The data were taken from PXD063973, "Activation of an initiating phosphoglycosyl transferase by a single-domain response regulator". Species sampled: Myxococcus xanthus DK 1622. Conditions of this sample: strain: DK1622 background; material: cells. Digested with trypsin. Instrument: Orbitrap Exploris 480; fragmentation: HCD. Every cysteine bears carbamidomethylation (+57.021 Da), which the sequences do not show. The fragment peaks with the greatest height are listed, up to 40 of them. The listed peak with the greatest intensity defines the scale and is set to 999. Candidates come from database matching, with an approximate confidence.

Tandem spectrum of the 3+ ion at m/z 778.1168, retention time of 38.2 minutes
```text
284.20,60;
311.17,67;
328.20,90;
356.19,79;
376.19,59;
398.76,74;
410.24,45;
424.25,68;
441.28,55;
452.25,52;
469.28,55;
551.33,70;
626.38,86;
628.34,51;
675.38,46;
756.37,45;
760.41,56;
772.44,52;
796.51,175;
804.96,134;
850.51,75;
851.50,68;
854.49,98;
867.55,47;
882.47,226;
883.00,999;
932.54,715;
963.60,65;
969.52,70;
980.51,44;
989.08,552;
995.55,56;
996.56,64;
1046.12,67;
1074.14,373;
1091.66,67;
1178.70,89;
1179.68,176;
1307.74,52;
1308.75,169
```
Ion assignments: internal GLL 284.20, a4 328.20, b4 356.19, y7++ 398.76, a5 441.28, b5-NH3 452.25, b5 469.28, b6-NH3 551.33, y11++ 626.38, y12-NH3++ 675.38, b15-NH3++ 760.41, p-NH3+++ 772.44, y7 796.51, y14++ 804.96, y8-NH3 850.51, y15++ 854.49, y8 867.55, y16++ 883.00, y17++ 932.54, y18++ 989.08, y20++ 1074.14
Sequence: GQGLLVGVELDREVAPVIAQLR (90%)
Mods: none
Elemental formula: C103H178N30O31
Theoretical neutral mass: 2331.3274 Da
Matched intensity: 72%
Backbone bonds with an ion: 9 of 21
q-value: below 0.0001
Protein match: Acetylornithine aminotransferase (argD, Q1D800)
Organism: Myxococcus xanthus
Order not shown by the fragments: G1-Q2, G3-L4, E9-D11, R12-V14, P16-R22